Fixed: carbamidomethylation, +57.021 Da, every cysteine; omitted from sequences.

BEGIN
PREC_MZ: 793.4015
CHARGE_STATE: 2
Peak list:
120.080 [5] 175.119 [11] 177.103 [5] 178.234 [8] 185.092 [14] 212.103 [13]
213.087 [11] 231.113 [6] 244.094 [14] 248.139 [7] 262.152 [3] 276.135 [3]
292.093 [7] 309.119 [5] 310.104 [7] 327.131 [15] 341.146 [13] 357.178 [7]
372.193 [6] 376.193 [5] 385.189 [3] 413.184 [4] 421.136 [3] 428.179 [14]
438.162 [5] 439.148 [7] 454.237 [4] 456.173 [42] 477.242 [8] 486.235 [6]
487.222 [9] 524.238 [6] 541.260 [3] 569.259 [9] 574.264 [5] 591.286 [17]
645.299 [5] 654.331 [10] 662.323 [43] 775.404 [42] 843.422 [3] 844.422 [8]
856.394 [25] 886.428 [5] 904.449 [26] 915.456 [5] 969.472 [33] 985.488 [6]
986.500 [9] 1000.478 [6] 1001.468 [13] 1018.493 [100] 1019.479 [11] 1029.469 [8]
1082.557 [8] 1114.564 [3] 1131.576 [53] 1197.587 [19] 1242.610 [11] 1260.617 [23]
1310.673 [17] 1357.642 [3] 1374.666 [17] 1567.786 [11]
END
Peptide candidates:
#1 QFLDILSDNLHDR - almost certain
Modified residues: none; Formula: C69H108N20O23; Explained intensity: 20%; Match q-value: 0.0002; Protein: Mitochondrial intermediate peptidase (LOC113502054, A0A7E5WEV8); Protein positions: 296-308; Observed mass: 1584.788 Da; Order taken from the database: Q1-F2, N9-D12
Peak annotations: y1 175.119 | y5 654.331 | y6++ 385.189 | y7 856.394 | y8 969.472 | y9 1082.557 | y10 1197.587 | y11 1310.673 | b2 276.135 | b3-NH3 372.193 | b4-H2O 486.235 | b4-NH3 487.222 | b8-NH3 915.456 | a2 248.139 | F immonium 120.080

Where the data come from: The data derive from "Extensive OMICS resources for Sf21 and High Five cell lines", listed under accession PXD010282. The study covers Spodoptera frugiperda and Trichoplusia ni. Sample details: strain: High Five; material: cells; extract: tryptic peptides, high pH reversed-phase prefractionated; method: MaxQuant Andromeda peak list, HCD FTMS. Proteins were digested with trypsin. Multiply charged fragments may be listed at their singly charged m/z, since the data were charge-deconvoluted.